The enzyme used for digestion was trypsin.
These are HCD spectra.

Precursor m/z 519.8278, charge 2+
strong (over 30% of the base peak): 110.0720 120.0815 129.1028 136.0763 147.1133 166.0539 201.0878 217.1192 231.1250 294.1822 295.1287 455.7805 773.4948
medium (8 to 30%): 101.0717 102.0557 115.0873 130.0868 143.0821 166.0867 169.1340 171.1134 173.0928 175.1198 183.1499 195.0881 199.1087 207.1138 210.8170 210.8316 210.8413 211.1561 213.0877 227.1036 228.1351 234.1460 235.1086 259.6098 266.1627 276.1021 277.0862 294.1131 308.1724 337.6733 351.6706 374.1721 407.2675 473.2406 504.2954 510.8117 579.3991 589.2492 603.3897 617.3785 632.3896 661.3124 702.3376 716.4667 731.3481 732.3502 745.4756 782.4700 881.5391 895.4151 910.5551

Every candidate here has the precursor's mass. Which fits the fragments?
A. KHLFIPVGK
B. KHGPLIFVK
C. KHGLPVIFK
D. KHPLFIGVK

Answer: C, KHGLPVIFK.

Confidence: 0.99
Identified fragments: immonium H = 110.0720, immonium F = 120.0815, y1-H2O = 129.1028, y1-NH3 = 130.0868, y1 = 147.1133, b2 = 266.1627, y2 = 294.1822, int HGL = 308.1724, y3 = 407.2675, y8 2+ = 455.7805, y5 = 603.3897, b6 = 632.3896, y6 = 716.4667, b7 = 745.4756, y7 = 773.4948, y8 = 910.5551